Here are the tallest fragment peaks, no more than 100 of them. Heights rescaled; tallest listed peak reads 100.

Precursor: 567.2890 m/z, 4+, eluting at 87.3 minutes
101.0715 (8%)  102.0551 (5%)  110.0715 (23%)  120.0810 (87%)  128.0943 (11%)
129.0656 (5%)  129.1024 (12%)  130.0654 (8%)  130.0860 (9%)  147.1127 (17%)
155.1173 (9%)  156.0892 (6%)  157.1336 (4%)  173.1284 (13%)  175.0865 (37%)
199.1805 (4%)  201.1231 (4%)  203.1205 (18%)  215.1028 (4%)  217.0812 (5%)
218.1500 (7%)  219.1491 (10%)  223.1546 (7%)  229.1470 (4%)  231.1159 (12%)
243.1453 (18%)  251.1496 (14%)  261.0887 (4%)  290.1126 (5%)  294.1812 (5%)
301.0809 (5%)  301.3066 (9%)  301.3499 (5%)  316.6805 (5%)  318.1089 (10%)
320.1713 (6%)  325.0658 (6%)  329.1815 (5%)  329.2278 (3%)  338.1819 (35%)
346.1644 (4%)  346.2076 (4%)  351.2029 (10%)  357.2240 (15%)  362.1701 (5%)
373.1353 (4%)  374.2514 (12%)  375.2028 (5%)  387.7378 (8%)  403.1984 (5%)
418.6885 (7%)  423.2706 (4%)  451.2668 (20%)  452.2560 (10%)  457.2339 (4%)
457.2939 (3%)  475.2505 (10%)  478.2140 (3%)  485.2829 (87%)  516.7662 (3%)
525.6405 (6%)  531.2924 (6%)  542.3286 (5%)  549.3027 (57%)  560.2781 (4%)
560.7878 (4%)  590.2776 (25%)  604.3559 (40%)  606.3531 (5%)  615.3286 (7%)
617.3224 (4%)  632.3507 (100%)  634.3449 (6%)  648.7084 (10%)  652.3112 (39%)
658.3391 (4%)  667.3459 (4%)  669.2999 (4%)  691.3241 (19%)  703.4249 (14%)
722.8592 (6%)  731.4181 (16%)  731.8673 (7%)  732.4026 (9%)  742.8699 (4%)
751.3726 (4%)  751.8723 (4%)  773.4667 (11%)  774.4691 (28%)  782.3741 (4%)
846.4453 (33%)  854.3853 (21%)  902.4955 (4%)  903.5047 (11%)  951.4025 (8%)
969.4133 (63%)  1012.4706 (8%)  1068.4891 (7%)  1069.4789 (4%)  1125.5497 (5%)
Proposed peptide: SLHLPTFDAHLTELTDEQAK
P(correct): 99%
PTMs: none; Intensity explained: 27%; Bonds covered: 12 of 19; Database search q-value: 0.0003; From protein: Putative adenosylhomocysteinase 3 (Ahcyl2, Q68FL4); Position in protein: 577-596; Protein's organism: Mus musculus; Peptide ends: one end was not made by the enzyme
Explained peaks: 101.0715 -> imm(Q) | 102.0551 -> imm(E) | 110.0715 -> imm(H) | 120.0810 -> imm(F) | 129.1024 -> y1-H2O | 130.0860 -> y1-NH3 | 147.1127 -> y1 | 173.1284 -> a2 | 201.1231 -> b2 | 218.1500 -> y2 | 320.1713 -> b3-H2O | 329.1815 -> y3-NH3 | 338.1819 -> b3 | 346.1644 -> y6^2 | 346.2076 -> y3 | 373.1353 -> internal-DEQ | 423.2706 -> a4 | 451.2668 -> b4 | 475.2505 -> y4 | 560.2781 -> b10^2 | 590.2776 -> y5 | 658.3391 -> b12-H2O^2 | 667.3459 -> b12^2 | 669.2999 -> internal-PTFDAH | 691.3241 -> y6 | 722.8592 -> b13-H2O^2 | 731.8673 -> b13^2

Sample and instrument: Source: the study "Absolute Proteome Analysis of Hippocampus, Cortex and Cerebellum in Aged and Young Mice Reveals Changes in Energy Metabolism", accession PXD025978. The sample under study is from Mus musculus. The sample: strain: C57BL/10J; extract: SDS lysate, MED FASP LysC and trypsin digest. Proteolysis: trypsin. Instrument used: Q Exactive HF. Fragmentation used: HCD.